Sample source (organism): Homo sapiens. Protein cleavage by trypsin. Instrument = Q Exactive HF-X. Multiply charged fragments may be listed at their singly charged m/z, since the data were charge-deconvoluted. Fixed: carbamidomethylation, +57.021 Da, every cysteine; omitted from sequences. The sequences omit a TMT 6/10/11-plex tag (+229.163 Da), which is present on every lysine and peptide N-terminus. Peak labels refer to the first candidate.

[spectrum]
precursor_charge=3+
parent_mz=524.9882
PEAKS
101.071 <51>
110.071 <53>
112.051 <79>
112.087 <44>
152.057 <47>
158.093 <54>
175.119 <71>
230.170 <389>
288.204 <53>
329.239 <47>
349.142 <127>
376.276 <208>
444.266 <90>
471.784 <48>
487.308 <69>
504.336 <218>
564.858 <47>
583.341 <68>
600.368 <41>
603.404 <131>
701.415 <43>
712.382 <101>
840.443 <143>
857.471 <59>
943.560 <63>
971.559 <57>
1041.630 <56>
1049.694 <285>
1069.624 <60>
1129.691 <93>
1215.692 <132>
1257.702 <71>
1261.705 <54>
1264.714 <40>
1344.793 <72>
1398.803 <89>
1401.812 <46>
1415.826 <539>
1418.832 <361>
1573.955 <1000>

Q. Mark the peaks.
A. [(376.28, "y1 +K"), (504.34, "y2 +Q"), (603.40, "y3 +V"), (1129.69, "y7"), (329.24, "b1 +V"), (444.27, "b2 +D"), (600.37, "b3 +R"), (857.47, "b5 +EQ"), (1069.62, "b7 +LV"), (487.31, "y2-NH3"), (583.34, "b3-NH3"), (712.38, "b4-NH3"), (840.44, "b5-NH3"), (1041.63, "a7"), (101.07, "immonium Q"), (112.09, "immonium R-NH3"), (230.17, "cleaved tag")]

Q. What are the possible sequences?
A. VDREQLVQK
Probability correct: 99%
Competing matches: nothing close

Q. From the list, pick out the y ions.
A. y1, y2, y3 and y7.